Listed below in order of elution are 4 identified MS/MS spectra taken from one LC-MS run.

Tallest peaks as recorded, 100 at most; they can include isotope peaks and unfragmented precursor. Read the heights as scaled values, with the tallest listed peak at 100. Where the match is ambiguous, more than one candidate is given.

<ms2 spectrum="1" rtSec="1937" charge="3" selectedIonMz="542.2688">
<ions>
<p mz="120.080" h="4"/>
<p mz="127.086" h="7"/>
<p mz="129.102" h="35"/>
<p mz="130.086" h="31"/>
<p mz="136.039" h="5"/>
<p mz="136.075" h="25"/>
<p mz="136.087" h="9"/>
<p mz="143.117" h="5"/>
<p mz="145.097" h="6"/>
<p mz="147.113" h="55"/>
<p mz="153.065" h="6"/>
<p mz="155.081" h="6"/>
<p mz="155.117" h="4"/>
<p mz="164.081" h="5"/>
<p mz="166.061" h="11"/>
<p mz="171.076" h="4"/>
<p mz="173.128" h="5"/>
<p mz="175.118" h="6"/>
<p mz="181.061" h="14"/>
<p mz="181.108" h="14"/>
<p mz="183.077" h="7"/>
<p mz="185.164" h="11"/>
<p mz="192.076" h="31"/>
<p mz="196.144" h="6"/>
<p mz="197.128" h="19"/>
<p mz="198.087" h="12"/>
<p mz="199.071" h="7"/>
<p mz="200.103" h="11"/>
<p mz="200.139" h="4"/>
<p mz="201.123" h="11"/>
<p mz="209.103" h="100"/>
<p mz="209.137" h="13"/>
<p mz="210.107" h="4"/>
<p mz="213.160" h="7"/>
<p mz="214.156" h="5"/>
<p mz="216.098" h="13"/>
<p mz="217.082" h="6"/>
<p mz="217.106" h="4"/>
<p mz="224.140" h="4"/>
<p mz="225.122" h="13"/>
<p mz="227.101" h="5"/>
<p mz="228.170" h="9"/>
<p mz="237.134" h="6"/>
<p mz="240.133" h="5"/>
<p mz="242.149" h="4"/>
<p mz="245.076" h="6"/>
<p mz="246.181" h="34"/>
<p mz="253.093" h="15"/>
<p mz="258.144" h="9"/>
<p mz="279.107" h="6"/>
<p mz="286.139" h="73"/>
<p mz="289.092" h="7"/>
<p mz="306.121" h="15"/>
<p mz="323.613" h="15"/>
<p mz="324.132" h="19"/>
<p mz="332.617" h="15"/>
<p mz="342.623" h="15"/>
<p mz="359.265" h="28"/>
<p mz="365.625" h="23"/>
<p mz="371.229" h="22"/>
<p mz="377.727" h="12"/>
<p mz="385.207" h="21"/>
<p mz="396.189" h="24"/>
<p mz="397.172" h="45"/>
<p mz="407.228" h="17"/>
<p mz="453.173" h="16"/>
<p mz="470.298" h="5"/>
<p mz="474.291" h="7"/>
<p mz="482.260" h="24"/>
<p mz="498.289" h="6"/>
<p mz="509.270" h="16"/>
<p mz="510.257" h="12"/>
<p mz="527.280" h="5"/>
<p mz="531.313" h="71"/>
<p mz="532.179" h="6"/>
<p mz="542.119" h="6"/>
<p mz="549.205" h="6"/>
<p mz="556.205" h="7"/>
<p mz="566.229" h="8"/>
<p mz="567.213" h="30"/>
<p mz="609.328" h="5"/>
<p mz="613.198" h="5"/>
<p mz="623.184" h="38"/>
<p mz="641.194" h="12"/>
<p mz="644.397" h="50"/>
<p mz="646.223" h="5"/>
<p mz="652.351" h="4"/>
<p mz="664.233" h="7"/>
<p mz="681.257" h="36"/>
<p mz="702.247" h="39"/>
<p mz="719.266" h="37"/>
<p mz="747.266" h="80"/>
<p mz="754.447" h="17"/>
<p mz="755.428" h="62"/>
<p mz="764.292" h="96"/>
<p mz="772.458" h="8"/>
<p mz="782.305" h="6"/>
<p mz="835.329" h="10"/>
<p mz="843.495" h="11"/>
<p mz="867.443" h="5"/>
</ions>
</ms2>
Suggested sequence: AHDENNTAQLGDIVK (0.99)
Formula: C67H109N21O26
Intensity explained: 57%
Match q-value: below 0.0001
Peak annotations: 209.103 -> b2; 764.292 -> b7-18; 286.139 -> internal LGD; 531.313 -> y5; 755.428 -> y7-17; 147.113 -> y1; 644.397 -> y6; 681.257 -> b6; 129.102 -> y1-18; 246.181 -> y2; 130.086 -> y1-17; 567.213 -> b5; 359.265 -> y3; 385.207 -> internal GDIV; 324.132 -> b3; 754.447 -> y7-18; 453.173 -> b4; 306.121 -> b3-18; 253.093 -> internal HD; 332.617 -> b6-17(2+); 181.108 -> a2; 216.098 -> internal NT; 377.727 -> y7-18(2+); 198.087 -> internal NT-18; 200.103 -> internal AQ; 843.495 -> y8; 185.164 -> internal IV-28; 835.329 -> b8-18; 228.170 -> y2-18; 772.458 -> y7; 474.291 -> y4; 664.233 -> b6-17; 213.160 -> internal IV; 549.205 -> b5-18; 245.076 -> internal DE; 217.082 -> internal DE-28; 782.305 -> b7; 214.156 -> internal QL-28; 242.149 -> internal QL; 210.107 -> b2+i

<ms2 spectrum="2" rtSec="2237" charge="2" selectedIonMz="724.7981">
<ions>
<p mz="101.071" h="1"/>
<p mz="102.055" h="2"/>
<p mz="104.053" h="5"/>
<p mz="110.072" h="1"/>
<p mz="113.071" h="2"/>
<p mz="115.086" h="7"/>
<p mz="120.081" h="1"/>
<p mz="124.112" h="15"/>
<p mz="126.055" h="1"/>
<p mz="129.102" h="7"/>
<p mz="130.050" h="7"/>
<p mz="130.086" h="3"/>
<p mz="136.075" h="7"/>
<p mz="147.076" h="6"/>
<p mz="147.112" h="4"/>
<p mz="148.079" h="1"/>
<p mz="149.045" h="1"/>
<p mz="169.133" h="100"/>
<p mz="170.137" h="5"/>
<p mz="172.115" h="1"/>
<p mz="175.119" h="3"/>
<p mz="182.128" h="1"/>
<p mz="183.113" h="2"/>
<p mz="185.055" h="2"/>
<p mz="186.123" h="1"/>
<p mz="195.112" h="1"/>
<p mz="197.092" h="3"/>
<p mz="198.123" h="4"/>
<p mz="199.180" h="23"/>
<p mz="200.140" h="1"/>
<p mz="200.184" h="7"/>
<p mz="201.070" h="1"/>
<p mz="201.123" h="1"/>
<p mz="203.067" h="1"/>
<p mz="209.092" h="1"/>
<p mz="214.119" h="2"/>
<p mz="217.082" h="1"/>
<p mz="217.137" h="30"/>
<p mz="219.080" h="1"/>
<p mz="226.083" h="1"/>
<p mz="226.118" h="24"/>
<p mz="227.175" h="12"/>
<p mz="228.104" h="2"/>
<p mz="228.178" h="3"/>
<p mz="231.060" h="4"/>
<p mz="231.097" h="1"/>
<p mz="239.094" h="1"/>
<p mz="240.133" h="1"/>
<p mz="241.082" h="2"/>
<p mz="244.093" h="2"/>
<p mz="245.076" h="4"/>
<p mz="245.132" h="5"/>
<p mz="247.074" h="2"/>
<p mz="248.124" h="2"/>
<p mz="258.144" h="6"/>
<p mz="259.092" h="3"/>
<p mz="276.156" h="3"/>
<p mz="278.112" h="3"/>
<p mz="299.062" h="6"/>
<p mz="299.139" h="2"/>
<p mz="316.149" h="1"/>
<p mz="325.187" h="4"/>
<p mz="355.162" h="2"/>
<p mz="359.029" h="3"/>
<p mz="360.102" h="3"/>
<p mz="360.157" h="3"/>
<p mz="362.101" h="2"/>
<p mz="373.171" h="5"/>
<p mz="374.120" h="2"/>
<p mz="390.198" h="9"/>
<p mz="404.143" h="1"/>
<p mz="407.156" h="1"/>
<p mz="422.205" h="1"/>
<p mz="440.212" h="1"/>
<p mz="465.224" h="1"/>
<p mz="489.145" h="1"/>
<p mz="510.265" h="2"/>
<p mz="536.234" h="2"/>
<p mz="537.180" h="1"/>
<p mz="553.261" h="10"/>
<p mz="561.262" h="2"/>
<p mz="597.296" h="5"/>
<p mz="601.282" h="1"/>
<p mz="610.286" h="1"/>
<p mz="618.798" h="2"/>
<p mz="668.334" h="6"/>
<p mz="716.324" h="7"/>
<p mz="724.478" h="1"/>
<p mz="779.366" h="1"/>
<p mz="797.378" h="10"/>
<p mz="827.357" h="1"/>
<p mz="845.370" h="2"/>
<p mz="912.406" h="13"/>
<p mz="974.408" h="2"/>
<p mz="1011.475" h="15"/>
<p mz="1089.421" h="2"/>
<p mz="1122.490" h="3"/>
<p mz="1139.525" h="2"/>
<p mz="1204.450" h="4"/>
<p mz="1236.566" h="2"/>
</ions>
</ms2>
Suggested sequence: LMDDEEYYNEK (0.99)
Formula: C62H89N13O25S
Intensity explained: 26%
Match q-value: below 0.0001
Peak annotations: 217.137 -> a2; 553.261 -> y4; 390.198 -> y3; 716.324 -> y5; 136.075 -> imm Y; 129.102 -> y1-18; 258.144 -> y2-18; 373.171 -> y3-17; 104.053 -> imm M; 245.132 -> b2; 1204.450 -> y9; 147.112 -> y1; 276.156 -> y2; 130.086 -> y1-17; 360.102 -> internal DDE; 360.157 -> b3; 102.055 -> imm E; 845.370 -> y6; 362.101 -> internal MDD; 374.120 -> internal DEE; 974.408 -> y7; 536.234 -> y4-17; 489.145 -> internal DDEE; 407.156 -> internal YNE; 827.357 -> y6-18; 537.180 -> internal DEEY
Looks chimeric with: VNPQVDEASFSTR, charge 2, m/z 725.35; its peaks: 175.119 -> y1; 214.119 -> b2; 510.265 -> y4; 597.296 -> y5; 668.334 -> y6; 797.378 -> y7; 912.406 -> y8; 1011.475 -> y9; 1139.525 -> y10

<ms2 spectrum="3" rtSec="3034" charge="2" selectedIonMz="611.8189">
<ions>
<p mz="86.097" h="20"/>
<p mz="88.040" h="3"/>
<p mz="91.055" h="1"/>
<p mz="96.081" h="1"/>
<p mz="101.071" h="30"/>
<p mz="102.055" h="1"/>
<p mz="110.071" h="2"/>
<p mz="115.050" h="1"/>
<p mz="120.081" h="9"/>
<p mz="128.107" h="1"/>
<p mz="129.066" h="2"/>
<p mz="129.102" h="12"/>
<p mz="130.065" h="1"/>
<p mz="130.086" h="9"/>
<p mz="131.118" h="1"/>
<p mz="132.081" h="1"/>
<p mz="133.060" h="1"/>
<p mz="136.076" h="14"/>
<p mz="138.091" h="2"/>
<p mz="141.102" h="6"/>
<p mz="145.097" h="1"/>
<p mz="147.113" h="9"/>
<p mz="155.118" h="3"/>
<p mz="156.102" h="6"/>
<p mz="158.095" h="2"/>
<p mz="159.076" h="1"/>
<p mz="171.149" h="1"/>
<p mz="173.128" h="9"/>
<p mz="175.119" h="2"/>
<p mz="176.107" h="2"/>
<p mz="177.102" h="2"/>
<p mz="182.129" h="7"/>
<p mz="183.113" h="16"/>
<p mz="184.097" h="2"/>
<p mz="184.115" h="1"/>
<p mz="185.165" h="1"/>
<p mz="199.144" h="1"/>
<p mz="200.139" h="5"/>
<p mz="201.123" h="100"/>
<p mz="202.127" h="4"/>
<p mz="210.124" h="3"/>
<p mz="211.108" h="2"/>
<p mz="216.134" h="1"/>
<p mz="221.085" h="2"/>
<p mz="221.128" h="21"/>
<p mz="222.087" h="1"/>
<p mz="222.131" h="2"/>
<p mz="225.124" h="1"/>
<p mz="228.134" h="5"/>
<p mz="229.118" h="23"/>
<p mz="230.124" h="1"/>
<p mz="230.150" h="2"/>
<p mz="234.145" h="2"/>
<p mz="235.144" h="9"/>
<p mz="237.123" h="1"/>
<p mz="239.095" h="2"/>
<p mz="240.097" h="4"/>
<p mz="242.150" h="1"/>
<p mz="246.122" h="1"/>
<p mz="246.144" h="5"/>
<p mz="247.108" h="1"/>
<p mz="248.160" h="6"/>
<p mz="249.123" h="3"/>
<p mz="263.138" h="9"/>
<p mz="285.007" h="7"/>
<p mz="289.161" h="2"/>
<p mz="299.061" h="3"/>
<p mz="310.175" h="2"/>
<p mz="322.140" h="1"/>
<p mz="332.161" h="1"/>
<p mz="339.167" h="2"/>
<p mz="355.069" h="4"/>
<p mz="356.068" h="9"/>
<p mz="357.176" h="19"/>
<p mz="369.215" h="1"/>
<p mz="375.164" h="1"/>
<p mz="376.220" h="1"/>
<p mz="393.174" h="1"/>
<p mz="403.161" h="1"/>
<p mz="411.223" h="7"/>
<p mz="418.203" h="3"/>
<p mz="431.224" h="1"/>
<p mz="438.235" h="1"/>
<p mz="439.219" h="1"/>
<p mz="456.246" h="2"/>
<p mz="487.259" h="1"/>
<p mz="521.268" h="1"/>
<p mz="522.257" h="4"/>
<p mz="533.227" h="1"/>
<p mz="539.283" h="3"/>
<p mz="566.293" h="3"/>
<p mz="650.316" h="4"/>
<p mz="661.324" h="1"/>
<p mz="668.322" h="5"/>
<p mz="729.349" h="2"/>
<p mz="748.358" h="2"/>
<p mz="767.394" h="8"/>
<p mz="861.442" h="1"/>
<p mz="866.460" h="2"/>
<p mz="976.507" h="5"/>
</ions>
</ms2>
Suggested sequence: DIQVVEQYTK (0.99)
Formula: C54H87N13O19
Intensity explained: 62%
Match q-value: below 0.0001
Peak annotations: 201.123 -> a2; 101.071 -> imm Q; 229.118 -> b2; 86.097 -> imm L/I; 357.176 -> b3; 136.076 -> imm Y; 129.102 -> y1-18; 130.086 -> y1-17; 147.113 -> y1; 767.394 -> y6; 411.223 -> y3; 248.160 -> y2; 976.507 -> y8-18; 200.139 -> internal QV-28; 668.322 -> y5; 228.134 -> internal QV; 202.127 -> a2+i; 522.257 -> y4-17; 650.316 -> y5-18; 88.040 -> a1; 539.283 -> y4; 230.150 -> y2-18; 456.246 -> b4; 866.460 -> y7; 211.108 -> b2-18; 339.167 -> b3-18; 521.268 -> y4-18; 230.124 -> b2+i; 199.144 -> internal VV; 171.149 -> internal VV-28; 242.150 -> internal IQ; 102.055 -> imm E; 438.235 -> b4-18; 375.164 -> internal QYT-18; 393.174 -> internal QYT; 439.219 -> b4-17

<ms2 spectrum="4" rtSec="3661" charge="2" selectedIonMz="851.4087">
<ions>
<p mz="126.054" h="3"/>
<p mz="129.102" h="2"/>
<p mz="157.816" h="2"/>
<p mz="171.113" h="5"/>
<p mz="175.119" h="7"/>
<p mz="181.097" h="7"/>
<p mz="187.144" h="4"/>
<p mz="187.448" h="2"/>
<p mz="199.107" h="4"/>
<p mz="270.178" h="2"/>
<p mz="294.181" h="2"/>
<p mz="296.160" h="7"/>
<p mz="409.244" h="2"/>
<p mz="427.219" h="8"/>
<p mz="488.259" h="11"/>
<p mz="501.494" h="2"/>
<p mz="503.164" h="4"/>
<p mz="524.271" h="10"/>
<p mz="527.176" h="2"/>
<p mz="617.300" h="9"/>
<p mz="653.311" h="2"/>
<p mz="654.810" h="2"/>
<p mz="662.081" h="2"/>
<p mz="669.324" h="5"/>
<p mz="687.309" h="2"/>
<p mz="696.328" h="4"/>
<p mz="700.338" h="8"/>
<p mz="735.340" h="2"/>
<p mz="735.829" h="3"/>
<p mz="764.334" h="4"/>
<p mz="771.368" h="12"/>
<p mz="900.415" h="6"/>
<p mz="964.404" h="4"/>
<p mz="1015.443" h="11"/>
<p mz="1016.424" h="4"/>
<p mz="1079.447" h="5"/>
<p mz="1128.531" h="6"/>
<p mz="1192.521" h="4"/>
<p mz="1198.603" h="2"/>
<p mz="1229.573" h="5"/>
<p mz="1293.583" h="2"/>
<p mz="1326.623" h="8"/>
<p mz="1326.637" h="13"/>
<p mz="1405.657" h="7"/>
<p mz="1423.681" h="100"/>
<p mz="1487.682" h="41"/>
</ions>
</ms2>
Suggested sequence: LTPPTLDEAM[+15.9949]EGQQR (0.99)
Formula: C70H116N20O27S
Intensity explained: 76%
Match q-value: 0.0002
Peak annotations: 1423.681 -> y13-64; 1487.682 -> y13; 488.259 -> y4; 1015.443 -> y9-64; 524.271 -> internal PPTLD; 617.300 -> y5; 1326.623 -> y12-64; 700.338 -> y6-64; 427.219 -> internal PTLD; 175.119 -> y1; 296.160 -> internal TPP; 900.415 -> y8-64; 1128.531 -> y10-64; 1229.573 -> y11-64; 1079.447 -> y9; 1192.521 -> y10; 964.404 -> y8; 764.334 -> y6; 187.144 -> a2; 735.829 -> y13-17(2+); 1293.583 -> y11; 409.244 -> b4; 735.340 -> y13-18(2+); 687.309 -> y12-17(2+); 653.311 -> internal PPTLDE; 294.181 -> b3-18

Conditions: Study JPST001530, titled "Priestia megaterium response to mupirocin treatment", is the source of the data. Taxon: Priestia megaterium NBRC 15308 = ATCC 14581. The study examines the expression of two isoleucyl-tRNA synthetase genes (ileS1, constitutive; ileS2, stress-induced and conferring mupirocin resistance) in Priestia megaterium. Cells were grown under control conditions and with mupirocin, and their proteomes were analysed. Proteomic analysis of Priestia megaterium cells on a Q Exactive mass spectrometer. The sample: strain: NBRC 15308 (ATCC 14581). Cleavage enzyme: trypsin. Spectrometer: Q Exactive.